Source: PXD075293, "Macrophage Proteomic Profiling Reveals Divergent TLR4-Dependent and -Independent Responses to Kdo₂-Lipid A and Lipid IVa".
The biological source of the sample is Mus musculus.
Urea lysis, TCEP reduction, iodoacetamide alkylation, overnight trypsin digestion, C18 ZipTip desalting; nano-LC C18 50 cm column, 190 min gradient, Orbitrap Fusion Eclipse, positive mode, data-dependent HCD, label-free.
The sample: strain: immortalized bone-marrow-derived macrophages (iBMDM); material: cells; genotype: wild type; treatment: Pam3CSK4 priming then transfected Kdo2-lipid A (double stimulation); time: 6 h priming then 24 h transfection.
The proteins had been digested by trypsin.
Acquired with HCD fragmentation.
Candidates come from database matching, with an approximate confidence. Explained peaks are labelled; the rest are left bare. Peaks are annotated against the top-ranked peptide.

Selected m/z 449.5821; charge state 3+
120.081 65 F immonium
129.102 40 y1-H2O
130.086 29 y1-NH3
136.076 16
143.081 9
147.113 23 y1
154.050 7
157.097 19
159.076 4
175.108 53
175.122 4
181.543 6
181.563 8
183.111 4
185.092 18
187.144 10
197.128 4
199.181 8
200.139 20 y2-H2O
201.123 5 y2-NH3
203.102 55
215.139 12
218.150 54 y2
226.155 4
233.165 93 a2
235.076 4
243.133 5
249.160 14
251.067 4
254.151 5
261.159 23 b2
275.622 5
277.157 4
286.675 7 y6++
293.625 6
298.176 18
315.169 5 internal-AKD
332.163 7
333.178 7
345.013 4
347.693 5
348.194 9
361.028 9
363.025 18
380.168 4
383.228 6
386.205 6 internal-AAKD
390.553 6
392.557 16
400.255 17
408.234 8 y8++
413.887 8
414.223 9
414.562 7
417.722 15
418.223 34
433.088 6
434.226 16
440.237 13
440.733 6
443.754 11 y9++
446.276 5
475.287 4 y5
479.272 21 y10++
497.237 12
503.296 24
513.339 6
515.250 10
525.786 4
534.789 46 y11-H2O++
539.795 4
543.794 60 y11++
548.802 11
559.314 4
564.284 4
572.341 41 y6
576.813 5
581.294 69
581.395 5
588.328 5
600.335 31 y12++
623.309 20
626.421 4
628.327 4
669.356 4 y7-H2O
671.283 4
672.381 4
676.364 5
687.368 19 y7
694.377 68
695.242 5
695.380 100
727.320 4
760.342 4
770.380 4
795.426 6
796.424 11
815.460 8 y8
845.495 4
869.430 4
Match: FLEAAKDPSAVAK, 99%
PTMs: none | Chemical formula: C61H99N15O19 | Precursor error: +0.2 ppm | Share of listed intensity explained: 40% | Backbone bonds with an ion: 10 of 12 | Measured neutral mass: 1345.724 Da | Order not fixed by the main ion series: S9-V11